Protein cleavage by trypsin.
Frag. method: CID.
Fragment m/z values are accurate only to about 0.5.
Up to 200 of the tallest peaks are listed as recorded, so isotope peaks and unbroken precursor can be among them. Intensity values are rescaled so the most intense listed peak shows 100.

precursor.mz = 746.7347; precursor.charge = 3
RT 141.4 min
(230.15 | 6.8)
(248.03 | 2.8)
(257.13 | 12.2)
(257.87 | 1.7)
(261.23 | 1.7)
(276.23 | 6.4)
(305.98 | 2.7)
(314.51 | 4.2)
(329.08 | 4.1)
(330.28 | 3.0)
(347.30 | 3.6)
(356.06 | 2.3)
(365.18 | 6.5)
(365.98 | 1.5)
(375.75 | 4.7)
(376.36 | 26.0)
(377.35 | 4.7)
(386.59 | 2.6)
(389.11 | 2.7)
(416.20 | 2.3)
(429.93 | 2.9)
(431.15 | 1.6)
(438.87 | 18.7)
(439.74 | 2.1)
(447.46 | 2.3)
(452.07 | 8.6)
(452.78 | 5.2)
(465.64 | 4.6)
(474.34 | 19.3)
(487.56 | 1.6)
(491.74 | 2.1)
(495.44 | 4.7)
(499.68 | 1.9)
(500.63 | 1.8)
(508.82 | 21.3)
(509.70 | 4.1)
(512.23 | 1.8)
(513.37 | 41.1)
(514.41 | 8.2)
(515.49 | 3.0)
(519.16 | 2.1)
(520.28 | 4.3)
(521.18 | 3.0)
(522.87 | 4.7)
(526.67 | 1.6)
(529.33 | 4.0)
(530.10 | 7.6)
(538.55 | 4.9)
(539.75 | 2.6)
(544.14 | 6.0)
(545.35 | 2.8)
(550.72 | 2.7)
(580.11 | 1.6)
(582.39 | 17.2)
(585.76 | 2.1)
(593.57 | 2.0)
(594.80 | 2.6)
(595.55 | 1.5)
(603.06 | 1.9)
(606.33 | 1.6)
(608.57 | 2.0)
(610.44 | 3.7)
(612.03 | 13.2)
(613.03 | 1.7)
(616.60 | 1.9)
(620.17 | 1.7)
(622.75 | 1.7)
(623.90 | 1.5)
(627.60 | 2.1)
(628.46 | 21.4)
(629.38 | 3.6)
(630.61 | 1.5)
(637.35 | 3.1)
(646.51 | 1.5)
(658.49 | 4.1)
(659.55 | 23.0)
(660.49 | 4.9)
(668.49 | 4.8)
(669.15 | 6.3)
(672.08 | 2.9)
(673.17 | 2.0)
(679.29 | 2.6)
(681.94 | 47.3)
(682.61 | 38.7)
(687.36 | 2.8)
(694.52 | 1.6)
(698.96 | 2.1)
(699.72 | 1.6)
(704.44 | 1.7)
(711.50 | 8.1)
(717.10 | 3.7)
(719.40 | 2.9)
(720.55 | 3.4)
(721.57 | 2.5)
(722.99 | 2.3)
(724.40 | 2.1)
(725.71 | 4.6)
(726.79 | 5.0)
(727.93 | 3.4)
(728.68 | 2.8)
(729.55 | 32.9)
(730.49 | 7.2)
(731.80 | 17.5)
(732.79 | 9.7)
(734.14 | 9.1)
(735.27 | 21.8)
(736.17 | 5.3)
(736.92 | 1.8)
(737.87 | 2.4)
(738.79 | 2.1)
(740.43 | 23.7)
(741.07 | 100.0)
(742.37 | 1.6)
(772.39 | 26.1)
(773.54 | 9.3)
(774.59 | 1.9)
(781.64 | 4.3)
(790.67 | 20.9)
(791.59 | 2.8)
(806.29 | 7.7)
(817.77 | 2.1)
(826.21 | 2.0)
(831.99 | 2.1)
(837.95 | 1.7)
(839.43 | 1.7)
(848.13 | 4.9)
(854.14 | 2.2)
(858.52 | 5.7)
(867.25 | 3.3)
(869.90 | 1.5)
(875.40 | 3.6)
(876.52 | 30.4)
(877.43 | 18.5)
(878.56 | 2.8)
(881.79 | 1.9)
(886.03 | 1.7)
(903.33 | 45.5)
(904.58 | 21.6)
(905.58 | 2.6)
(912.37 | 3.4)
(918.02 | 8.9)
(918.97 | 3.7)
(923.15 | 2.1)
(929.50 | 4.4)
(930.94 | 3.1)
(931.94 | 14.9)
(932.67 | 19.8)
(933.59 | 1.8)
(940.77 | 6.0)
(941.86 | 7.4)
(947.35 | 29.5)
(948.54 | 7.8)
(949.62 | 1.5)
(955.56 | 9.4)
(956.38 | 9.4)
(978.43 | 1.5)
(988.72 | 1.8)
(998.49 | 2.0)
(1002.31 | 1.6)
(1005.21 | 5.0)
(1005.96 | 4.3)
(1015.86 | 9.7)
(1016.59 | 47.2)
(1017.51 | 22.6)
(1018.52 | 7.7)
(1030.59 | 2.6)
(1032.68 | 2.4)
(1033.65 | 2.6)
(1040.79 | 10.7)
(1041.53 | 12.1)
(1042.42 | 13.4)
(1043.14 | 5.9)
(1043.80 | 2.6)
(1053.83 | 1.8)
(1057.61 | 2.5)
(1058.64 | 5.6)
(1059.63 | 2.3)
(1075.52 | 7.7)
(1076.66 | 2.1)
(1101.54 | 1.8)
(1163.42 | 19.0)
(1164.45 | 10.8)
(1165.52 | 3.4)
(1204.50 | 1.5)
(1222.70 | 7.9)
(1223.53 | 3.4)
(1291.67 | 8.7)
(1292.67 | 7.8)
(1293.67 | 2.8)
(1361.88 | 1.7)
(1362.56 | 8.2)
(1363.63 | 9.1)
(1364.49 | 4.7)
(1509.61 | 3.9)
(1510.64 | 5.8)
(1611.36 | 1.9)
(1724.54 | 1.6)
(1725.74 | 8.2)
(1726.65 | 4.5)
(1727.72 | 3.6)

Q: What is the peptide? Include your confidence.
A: (+229.16)-VSQDLMLFQAFTDHK(+229.16) [0.99]

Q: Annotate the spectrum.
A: {"376.36": "y1", "513.37": "y2", "257.13": "y2^2", "628.46": "y3", "729.55": "y4", "876.52": "y5", "438.87": "y5^2", "947.35": "y6", "474.34": "y6^2", "1075.52": "y7", "1222.70": "y8", "612.03": "y8^2", "734.14": "y10^2", "790.67": "y11^2", "955.56": "y14^2", "416.20": "b2", "772.39": "b5", "903.33": "b6", "1016.59": "b7", "508.82": "b7^2", "1163.42": "b8", "582.39": "b8^2", "1291.67": "b9", "1362.56": "b10", "681.94": "b10^2", "1725.74": "b13", "931.94": "b14^2", "711.50": "y4-H2O", "858.52": "y5-H2O", "659.55": "b4 or y9-H2O^2", "741.07": "prec-H2O^3", "377.35": "y1 13C", "514.41": "y2 13C", "629.38": "y3 13C", "730.49": "y4 13C", "773.54": "b5 13C", "877.43": "y5 13C", "948.54": "y6 13C", "1017.51": "b7 13C", "1076.66": "y7 13C", "1164.45": "b8 13C", "1223.53": "y8 13C", "1292.67": "b9 13C", "1726.65": "b13 13C"}